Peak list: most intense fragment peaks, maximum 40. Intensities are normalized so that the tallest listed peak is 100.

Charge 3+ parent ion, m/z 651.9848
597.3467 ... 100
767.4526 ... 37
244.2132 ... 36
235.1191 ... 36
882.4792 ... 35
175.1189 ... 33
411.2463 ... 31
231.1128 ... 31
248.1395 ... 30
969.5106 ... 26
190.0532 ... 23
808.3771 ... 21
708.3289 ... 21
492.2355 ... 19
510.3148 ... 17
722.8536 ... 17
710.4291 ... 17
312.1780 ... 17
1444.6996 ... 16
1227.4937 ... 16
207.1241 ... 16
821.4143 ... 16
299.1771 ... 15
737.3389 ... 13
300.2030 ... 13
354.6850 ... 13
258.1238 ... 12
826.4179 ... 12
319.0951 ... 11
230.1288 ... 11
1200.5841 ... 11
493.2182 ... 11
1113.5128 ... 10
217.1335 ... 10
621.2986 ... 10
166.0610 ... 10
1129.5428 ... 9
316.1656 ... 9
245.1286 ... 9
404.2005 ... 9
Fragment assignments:
y1 175.1189
PH-28 internal 207.1241
FP-28 internal 217.1335
PH internal 235.1191
FP internal 245.1286
a2 248.1395
b2-18 258.1238
y5^2 299.1771
y2 312.1780
PFA internal 316.1656
b7-18^2 404.2005
y3 411.2463
b4-18 492.2355
b8^2 493.2182
y4 510.3148
y5 597.3467
y6 710.4291
y13^2 722.8536
b6-17 737.3389
y7 767.4526
b7-17 808.3771
y8 882.4792
y9 969.5106
y10 1129.5428
y11 1200.5841
b11-17 1227.4937
y13 1444.6996
Putative IDs:
* QFPHPFAC[Carbamidomethyl]SN[Deamidated]GISVVHR, 99%
Modified residues: carbamidomethylation on C8 and deamidation on N10
Theoretical neutral mass: 1952.9316 Da
Precursor mass error: +0.5 ppm
Share of listed intensity explained: 73%
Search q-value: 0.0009
Protein: Glycosyltransferase, putative (EHI_085980, C4M353)
Species: Entamoeba histolytica
Measured neutral mass: 1952.933 Da
Order taken from the database: Q1-H4, P5-F6

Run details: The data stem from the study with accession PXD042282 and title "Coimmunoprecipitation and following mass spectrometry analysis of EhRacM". The sample under study is from Entamoeba histolytica HM-1:IMSS. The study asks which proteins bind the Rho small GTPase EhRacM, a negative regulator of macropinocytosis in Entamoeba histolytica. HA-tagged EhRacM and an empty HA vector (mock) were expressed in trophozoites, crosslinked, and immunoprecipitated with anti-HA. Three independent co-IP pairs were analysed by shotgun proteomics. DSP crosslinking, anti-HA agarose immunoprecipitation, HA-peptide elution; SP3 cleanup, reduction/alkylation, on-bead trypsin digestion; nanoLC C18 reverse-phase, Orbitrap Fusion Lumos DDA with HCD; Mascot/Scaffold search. The sample: strain: HM-1:IMSS; material: trophozoites; genotype: empty vector (pEhEx-HA mock); treatment: DSP crosslinking; medium: BIS medium; extract: anti-HA co-immunoprecipitation eluate. Digestion of the proteins employed trypsin. MS/MS acquired on Orbitrap Fusion Lumos.